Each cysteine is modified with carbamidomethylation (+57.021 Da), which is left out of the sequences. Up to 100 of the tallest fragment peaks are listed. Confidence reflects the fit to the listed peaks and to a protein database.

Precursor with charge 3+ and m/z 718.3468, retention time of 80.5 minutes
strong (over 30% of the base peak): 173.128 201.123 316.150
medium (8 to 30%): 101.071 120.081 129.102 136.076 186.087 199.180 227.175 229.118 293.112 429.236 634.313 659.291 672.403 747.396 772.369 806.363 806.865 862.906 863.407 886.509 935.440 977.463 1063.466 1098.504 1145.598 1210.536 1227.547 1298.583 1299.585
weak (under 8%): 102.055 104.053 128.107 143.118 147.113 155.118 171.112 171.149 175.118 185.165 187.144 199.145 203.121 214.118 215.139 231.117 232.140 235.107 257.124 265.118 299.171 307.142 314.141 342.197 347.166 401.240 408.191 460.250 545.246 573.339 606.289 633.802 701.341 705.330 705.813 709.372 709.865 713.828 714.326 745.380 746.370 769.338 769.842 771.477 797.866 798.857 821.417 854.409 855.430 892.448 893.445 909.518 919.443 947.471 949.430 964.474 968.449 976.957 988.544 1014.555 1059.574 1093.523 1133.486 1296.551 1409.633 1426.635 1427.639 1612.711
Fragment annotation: 101.071: imm. Q, 102.055: imm. E, 129.102: y1-H2O, 136.076: imm. Y, 143.118: int LG-CO, 147.113: y1, 171.112: int LG, 173.128: a2, 186.087: int GQ, 199.180: int LL-CO, 201.123: b2, 227.175: int LL, 229.118: int DL, 257.124: int QQ, 265.118: int EY-CO, 293.112: int EY, 299.171: int LGQ, 307.142: y2, 316.150: b3, 401.240: a4, 408.191: y3, 429.236: b4, 545.246: y4, 659.291: y5, 713.828: y11²⁺, 714.326: y11²⁺ iso1, 769.338: y12-NH3²⁺, 769.842: y12-NH3²⁺ iso1, 772.369: y6, 806.363: y13²⁺, 806.865: y13²⁺ iso1, 862.906: y14²⁺, 863.407: y14²⁺ iso1, 919.443: y15²⁺, 935.440: y7, 968.449: y16-NH3²⁺, 976.957: y16²⁺, 977.463: y16²⁺ iso1, 1098.504: y8, 1227.547: y9, 1298.583: y10, 1299.585: y10 iso1, 1426.635: y11, 1427.639: y11 iso1
Proposed sequence: TVDLLGQQAEYYLNHTCK (99%)
Share of listed intensity explained: 63% | Bonds covered: 15 of 17 | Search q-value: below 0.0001

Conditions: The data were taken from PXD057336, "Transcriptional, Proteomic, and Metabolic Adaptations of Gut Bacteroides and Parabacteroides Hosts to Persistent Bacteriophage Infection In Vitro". Protease for the digest: trypsin. Instrument: Orbitrap Exploris 480, HCD.